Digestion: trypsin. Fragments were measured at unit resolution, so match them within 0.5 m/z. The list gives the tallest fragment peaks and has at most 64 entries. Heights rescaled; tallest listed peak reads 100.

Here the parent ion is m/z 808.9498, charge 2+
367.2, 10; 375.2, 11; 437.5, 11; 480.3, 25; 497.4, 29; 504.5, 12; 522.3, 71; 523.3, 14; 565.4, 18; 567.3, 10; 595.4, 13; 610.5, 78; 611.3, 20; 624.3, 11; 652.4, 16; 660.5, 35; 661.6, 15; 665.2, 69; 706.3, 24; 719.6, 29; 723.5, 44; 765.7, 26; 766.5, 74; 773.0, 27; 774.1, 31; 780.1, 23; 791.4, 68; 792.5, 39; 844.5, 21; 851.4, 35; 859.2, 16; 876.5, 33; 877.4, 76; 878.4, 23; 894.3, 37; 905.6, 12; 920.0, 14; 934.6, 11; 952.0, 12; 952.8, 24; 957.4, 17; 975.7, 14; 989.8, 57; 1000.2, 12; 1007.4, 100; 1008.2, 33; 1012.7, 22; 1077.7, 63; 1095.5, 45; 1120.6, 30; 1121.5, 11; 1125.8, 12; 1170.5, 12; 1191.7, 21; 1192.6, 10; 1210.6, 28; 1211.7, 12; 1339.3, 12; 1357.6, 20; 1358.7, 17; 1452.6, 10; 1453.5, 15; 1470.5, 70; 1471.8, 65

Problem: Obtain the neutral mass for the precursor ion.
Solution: The neutral mass is 1615.885 Da, from (m/z − 1.00728) × 2.

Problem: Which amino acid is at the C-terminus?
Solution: Lysine, K.

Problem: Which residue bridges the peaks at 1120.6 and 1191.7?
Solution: They sit 71.1 apart, and that matches alanine (A) (residue mass 71.0).

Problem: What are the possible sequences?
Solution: ALLQAILQTE(me)DM(ox)LK
Match probability: 90%

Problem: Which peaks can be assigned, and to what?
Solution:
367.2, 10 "unassigned"; 375.2, 11 "unassigned"; 437.5, 11 "unassigned"; 480.3, 25 "b5-NH3"; 497.4, 29 "b5"; 504.5, 12 "y8^2"; 522.3, 71 "y4"; 523.3, 14 "y4 M+1"; 565.4, 18 "unassigned"; 567.3, 10 "unassigned"; 595.4, 13 "unassigned"; 610.5, 78 "b6"; 611.3, 20 "b6 M+1"; 624.3, 11 "unassigned"; 652.4, 16 "unassigned"; 660.5, 35 "y11^2"; 661.6, 15 "unassigned"; 665.2, 69 "y5"; 706.3, 24 "b7-NH3"; 719.6, 29 "unassigned"; 723.5, 44 "b7"; 765.7, 26 "unassigned"; 766.5, 74 "y6"; 773.0, 27 "unassigned"; 774.1, 31 "unassigned"; 780.1, 23 "unassigned"; 791.4, 68 "unassigned"; 792.5, 39 "unassigned"; 844.5, 21 "unassigned"; 851.4, 35 "b8"; 859.2, 16 "unassigned"; 876.5, 33 "unassigned"; 877.4, 76 "unassigned"; 878.4, 23 "unassigned"; 894.3, 37 "y7"; 905.6, 12 "unassigned"; 920.0, 14 "unassigned"; 934.6, 11 "b9-H2O"; 952.0, 12 "unassigned"; 952.8, 24 "unassigned"; 957.4, 17 "unassigned"; 975.7, 14 "unassigned"; 989.8, 57 "unassigned"; 1000.2, 12 "unassigned"; 1007.4, 100 "y8"; 1008.2, 33 "unassigned"; 1012.7, 22 "unassigned"; 1077.7, 63 "unassigned"; 1095.5, 45 "b10"; 1120.6, 30 "y9"; 1121.5, 11 "y9 M+1"; 1125.8, 12 "unassigned"; 1170.5, 12 "unassigned"; 1191.7, 21 "y10"; 1192.6, 10 "unassigned"; 1210.6, 28 "b11"; 1211.7, 12 "b11 M+1"; 1339.3, 12 "unassigned"; 1357.6, 20 "b12"; 1358.7, 17 "b12 M+1"; 1452.6, 10 "b13-H2O"; 1453.5, 15 "unassigned"; 1470.5, 70 "unassigned"; 1471.8, 65 "unassigned"

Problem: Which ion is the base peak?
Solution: The peak at m/z 1007.4 is assigned to y8, which represents the last 8 residues (LQTEDMLK), charge 1+.

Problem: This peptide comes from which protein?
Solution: Desmoplakin (DSP, P15924), residues 772 to 785.